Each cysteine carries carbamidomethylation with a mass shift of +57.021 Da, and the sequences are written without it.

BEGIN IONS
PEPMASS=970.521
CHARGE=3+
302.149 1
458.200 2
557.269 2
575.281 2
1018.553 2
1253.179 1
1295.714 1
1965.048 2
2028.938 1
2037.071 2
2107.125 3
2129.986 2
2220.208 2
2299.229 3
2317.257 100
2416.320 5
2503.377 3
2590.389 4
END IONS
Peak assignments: y19 at 1965.048 | y20(2+) at 1018.553 | y21 at 2107.125 | y22 at 2220.208 | y23 at 2317.257 | y24 at 2416.320 | y25 at 2503.377 | y26 at 2590.389 | y26(2+) at 1295.714 | y23-18 at 2299.229 | b3-18 at 302.149 | b6-18 at 575.281
Sequences that fit: {"ATFSSVPLAASISAVSLEVAQPGPSNRPR": "90%"}
Mods: none
Explained intensity: 92%
Bonds covered: 8 of 28
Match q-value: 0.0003
Species: Homo sapiens
Observed mass: 2908.541 Da

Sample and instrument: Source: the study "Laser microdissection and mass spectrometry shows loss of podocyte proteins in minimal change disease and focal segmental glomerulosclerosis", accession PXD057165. The specimen is from Homo sapiens. Conditions of this sample: material: kidney glomeruli (laser-microdissected, FFPE biopsy); clinical group: primary focal segmental glomerulosclerosis. The digest was prepared with trypsin. Acquired on Q Exactive.